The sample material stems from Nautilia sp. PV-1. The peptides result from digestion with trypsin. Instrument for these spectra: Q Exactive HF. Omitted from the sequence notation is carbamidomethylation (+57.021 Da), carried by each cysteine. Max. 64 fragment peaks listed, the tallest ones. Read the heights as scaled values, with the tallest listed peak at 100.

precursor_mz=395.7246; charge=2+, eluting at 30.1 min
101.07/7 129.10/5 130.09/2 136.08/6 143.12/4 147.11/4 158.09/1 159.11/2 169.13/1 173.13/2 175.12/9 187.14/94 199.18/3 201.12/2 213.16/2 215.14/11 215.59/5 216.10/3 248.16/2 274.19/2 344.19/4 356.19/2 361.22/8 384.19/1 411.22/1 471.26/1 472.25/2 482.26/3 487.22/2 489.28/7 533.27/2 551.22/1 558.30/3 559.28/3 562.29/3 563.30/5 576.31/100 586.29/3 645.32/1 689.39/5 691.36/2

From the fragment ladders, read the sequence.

Precursor (2+) at m/z 395.7246: neutral mass 789.435 Da.

y-ion series, C-terminus onward, starting at 19.018 (water plus a proton):
y1 175.12: +156.10 = R
y2 274.19: +99.07 = V
y3 361.22: +87.03 = S
y4 489.28: +128.06 = Q
y5 576.31: +87.03 = S
y6 689.39: +113.08 = L/I
From the final y ion to the whole peptide (MH+): 101.05 = T

For the matched peptide, TLSQSVR, the calculated mass is 789.434 Da. These steps cannot tell L from I.

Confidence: 0.99
Matched peaks:
Q immonium 101.07
y1-NH3 158.09
internal LS-CO 173.13
y1 175.12
a2 187.14
internal LS 201.12
b2 215.14
internal SQ 216.10
y2 274.19
y3-NH3 344.19
y3 361.22
y4-H2O 471.26
y4-NH3 472.25
y4 489.28
y5-H2O 558.30
y5-NH3 559.28
y5 576.31
y6 689.39